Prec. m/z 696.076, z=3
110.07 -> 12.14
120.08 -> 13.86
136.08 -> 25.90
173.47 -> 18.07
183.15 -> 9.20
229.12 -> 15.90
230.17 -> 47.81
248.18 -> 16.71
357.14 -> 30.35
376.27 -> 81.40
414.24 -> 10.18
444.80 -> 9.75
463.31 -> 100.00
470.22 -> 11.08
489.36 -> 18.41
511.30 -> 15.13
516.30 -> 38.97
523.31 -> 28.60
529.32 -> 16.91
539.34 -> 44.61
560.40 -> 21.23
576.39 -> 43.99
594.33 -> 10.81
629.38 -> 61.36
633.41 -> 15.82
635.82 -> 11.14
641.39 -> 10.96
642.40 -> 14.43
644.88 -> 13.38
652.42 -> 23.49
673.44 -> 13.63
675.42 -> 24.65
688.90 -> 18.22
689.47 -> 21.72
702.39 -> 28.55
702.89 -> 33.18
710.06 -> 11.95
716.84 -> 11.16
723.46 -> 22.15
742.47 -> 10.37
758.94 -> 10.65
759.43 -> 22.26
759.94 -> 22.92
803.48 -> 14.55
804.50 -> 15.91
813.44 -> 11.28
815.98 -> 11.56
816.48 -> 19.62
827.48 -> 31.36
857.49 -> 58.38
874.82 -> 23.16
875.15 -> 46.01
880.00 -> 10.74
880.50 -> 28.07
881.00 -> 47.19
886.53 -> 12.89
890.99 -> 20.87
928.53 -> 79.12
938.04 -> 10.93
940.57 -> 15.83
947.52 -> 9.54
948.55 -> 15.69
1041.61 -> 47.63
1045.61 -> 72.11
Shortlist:
* [TMT6plex]-AQSIIDALPGSN[Deamidated]LLSK[TMT6plex] | near certain, 98%
Molecular formula: C87[13C]8H162N20[15N]2O29 | Share of listed intensity explained: 47% | Backbone bonds with an ion: 12 of 15 | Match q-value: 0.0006 | Source protein: ATP synthase subunit 4 (CTHT_0003360, G0RZL3) | Neutral mass: 2085.206 Da | Order not shown by the fragments: A1-S3, G10-S11
Ion assignments:
y1	376.27
y2	463.31
y3	576.39
y4	689.47
y5	804.50
y7	948.55
y8	1045.61
y8 2+	523.31
b3	516.30
b4	629.38
b5	742.47
b6	857.49
b7	928.53
b8	1041.61
int. ID	229.12
int. PGSN[Deamidated]	357.14
int. PGSN[Deamidated]L	470.22
cleaved tag	230.17

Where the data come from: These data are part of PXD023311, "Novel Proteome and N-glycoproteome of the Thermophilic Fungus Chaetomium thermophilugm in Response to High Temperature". The material is from Thermochaetoides thermophila. The sample: strain: CGMCC 3.17990; material: mycelium; medium: CCM medium; time: 3 days growth; temperature: 30, 50 and 55 °C mixed in one TMT set; fraction: 14. The protease used was trypsin. Instrument: Q Exactive Plus; fragmentation: HCD.